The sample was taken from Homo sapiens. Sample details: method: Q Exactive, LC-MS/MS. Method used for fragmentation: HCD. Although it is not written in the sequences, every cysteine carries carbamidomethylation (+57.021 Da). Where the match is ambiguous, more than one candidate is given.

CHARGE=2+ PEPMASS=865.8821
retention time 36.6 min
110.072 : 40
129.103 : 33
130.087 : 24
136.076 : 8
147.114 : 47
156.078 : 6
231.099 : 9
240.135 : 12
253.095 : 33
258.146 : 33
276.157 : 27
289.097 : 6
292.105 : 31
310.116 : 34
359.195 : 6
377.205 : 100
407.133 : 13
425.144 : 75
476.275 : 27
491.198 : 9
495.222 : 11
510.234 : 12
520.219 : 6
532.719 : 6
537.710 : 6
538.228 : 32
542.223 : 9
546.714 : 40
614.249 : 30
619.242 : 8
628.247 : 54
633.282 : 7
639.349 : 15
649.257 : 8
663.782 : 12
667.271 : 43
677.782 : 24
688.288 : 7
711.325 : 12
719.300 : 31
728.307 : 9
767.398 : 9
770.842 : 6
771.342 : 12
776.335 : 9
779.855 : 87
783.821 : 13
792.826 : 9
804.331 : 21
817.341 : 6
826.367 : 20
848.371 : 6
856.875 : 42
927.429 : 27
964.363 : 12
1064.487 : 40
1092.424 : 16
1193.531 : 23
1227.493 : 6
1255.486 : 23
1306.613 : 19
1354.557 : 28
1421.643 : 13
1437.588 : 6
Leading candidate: GDHDLEHCQYVTEK, confident
Mods: only the fixed ones
Elemental formula: C72H107N21O27S
Precursor error: +7.5 ppm
Matched intensity: 90%
Cleavages seen: 12 of 13
Taxon: Homo sapiens
Observed mass: 1729.750 Da
Residues the ladder does not order: G1-D2
Annotation:
110.072 : 40 "imm. H"
129.103 : 33 "y1-H2O+"
130.087 : 24 "y1-NH3+"
136.076 : 8 "imm. Y"
147.114 : 47 "y1+"
156.078 : 6 "unassigned"
231.099 : 9 "internal-TE"
240.135 : 12 "unassigned"
253.095 : 33 "internal-DH"
258.146 : 33 "y2-H2O+"
276.157 : 27 "y2+"
289.097 : 6 "internal-CQ"
292.105 : 31 "b3-H2O+"
310.116 : 34 "b3+"
359.195 : 6 "y3-H2O+"
377.205 : 100 "y3+"
407.133 : 13 "b4-H2O+"
425.144 : 75 "b4+"
476.275 : 27 "y4+"
491.198 : 9 "unassigned"
495.222 : 11 "internal-HDLE"
510.234 : 12 "a5+"
520.219 : 6 "b5-H2O+"
532.719 : 6 "unassigned"
537.710 : 6 "b9-H2O++"
538.228 : 32 "b5+"
542.223 : 9 "unassigned"
546.714 : 40 "b9++"
614.249 : 30 "unassigned"
619.242 : 8 "b10-H2O++"
628.247 : 54 "b10++"
633.282 : 7 "unassigned"
639.349 : 15 "unassigned"
649.257 : 8 "b6-H2O+"
663.782 : 12 "unassigned"
667.271 : 43 "b6+"
677.782 : 24 "b11++"
688.288 : 7 "unassigned"
711.325 : 12 "y11++"
719.300 : 31 "b12-H2O++"
728.307 : 9 "b12++"
767.398 : 9 "y6+"
770.842 : 6 "y12-H2O++"
771.342 : 12 "y12-NH3++"
776.335 : 9 "a7+"
779.855 : 87 "y12++"
783.821 : 13 "b13-H2O++"
792.826 : 9 "b13++"
804.331 : 21 "b7+"
817.341 : 6 "unassigned"
826.367 : 20 "unassigned"
848.371 : 6 "unassigned"
856.875 : 42 "parent-H2O++"
927.429 : 27 "y7+"
964.363 : 12 "b8+"
1064.487 : 40 "y8+"
1092.424 : 16 "b9+"
1193.531 : 23 "y9+"
1227.493 : 6 "a10+"
1255.486 : 23 "b10+"
1306.613 : 19 "y10+"
1354.557 : 28 "b11+"
1421.643 : 13 "y11+"
1437.588 : 6 "b12-H2O+"